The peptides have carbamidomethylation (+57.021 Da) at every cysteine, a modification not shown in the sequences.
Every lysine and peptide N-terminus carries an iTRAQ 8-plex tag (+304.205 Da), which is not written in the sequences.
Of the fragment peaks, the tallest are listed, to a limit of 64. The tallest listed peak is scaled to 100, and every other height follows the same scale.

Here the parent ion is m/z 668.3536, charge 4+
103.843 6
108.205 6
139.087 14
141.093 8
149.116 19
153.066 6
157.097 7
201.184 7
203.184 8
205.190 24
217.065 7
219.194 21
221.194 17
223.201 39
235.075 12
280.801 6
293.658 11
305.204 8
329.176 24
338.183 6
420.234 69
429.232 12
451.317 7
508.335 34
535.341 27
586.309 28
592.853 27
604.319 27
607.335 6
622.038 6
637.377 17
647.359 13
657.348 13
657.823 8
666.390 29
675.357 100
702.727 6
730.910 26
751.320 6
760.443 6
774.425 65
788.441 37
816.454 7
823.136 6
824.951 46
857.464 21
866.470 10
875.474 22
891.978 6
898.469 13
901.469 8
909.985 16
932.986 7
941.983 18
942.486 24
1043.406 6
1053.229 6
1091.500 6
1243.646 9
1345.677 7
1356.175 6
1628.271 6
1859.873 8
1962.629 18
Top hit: DPSALSM(+15.99)TSEFDKEGK
Estimated confidence: 99%
Molecular formula: C94[13C]21H188N27[15N]3O39S; Error: -5.0 ppm; Observed mass: 2669.385 Da
Labelled peaks: 451.317 -> y1, 508.335 -> y2, 637.377 -> y3, 535.341 -> y4^2, 592.853 -> y5^2, 666.390 -> y6^2, 730.910 -> y7^2, 774.425 -> y8^2, 824.951 -> y9^2, 898.469 -> y10^2, 941.983 -> y11^2, 420.234 -> b1, 604.319 -> b3, 675.357 -> b4, 788.441 -> b5, 875.474 -> b6, 866.470 -> y10-CH4SO^2, 909.985 -> y11-CH4SO^2, 932.986 -> y11-H2O^2, 586.309 -> b3-H2O, 657.348 -> b4-H2O, 857.464 -> b6-H2O, 647.359 -> a4, 760.443 -> a5, 217.065 -> internal-SM(+15.99)-H2O, 235.075 -> internal-SM(+15.99), 942.486 -> y11^2 13C

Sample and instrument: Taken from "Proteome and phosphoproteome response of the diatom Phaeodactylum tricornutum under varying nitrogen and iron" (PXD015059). Sampled organism(s): Phaeodactylum tricornutum. Recorded for this sample: material: cells; fraction: fraction 1. Measured on LTQ Orbitrap Velos.